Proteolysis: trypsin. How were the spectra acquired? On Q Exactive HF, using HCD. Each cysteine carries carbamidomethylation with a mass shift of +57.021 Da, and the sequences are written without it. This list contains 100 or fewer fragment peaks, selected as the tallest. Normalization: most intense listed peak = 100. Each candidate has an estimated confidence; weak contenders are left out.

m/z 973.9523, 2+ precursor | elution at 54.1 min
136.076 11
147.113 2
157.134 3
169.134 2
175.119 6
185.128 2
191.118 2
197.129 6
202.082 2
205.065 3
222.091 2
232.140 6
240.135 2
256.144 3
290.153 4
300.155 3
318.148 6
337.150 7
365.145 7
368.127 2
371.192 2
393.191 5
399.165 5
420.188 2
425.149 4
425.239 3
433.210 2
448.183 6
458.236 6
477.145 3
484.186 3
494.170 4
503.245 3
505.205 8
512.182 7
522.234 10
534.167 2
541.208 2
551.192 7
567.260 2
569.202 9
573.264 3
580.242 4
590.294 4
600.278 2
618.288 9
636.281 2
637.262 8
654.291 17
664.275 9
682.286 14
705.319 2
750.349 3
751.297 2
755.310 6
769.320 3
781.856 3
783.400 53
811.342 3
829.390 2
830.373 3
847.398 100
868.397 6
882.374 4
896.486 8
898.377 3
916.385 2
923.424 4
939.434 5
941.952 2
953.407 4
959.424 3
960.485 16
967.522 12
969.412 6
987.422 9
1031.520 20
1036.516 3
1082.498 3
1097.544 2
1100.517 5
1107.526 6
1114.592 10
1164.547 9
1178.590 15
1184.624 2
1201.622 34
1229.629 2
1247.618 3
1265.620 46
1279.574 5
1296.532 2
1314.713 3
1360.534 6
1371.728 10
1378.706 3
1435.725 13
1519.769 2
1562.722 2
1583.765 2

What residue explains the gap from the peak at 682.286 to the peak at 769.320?
Taking the difference yields 87.034, in agreement with serine (S), residue mass 87.032.

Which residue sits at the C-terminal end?
Arginine (R).

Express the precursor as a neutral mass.
1945.890 Da, from (m/z − 1.00728) × 2.

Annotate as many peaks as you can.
{"y1 +R": 175.119, "y3 +AM[Oxidation]": 393.191, "y4 +E": 522.234, "y5 +D": 637.262, "y6 +I": 750.349, "y7 +P": 847.398, "y8 +I": 960.485, "y9 +A": 1031.520, "y10 +F": 1178.590, "y11 +S": 1265.620, "y12 +I": 1378.706, "y13 +G": 1435.725, "b3 +SGG": 202.082, "b4 +Y": 365.145, "b5 +M[Oxidation]": 512.182, "b6 +G": 569.202, "b7 +I": 682.286, "b8 +S": 769.320, "b9 +F": 916.385, "b10 +A": 987.422, "b11 +I": 1100.517, "y4-CH4SO": 458.236, "y4-NH3": 505.205, "y5-CH4SO": 573.264, "y7-CH4SO": 783.400, "y7-H2O": 829.390, "y7-NH3": 830.373, "y8-CH4SO": 896.486, "y9-CH4SO": 967.522, "y10-CH4SO": 1114.592, "y11-CH4SO": 1201.622, "y11-H2O": 1247.618, "y12-CH4SO": 1314.713, "y13-CH4SO": 1371.728, "b5-CH4SO": 448.183, "b5-H2O": 494.170, "b6-H2O": 551.192, "b7-CH4SO": 618.288, "b7-H2O": 664.275, "b8-CH4SO": 705.319, "b9-H2O": 898.377, "b10-CH4SO": 923.424, "b10-H2O": 969.412, "b11-CH4SO": 1036.516, "b11-H2O": 1082.498, "a4": 337.150, "a5": 484.186, "a6": 541.208, "a7": 654.291, "a10": 959.424, "precursor-CH4SO 2+": 941.952, "internal-AI-CO": 157.134, "internal-AI": 185.128, "internal-M[Oxidation]G": 205.065, "internal-M[Oxidation]GI": 318.148, "internal-GYM[Oxidation]": 368.127, "internal-GGYM[Oxidation]": 425.149, "immonium Y": 136.076}

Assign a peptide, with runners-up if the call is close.
SGGYM[Oxidation]GISFAIPIDEAM[Oxidation]R (0.99)

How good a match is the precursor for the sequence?
Calculated m/z 973.9530 implies an error of -0.7 ppm.

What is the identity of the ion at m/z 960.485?
The annotation at m/z 960.485 is y8, which stands for the last 8 residues (IPIDEAMR), charge 1+.

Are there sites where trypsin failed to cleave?
No.

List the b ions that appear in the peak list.
b3, b4, b5, b6, b7, b8, b9, b10 and b11.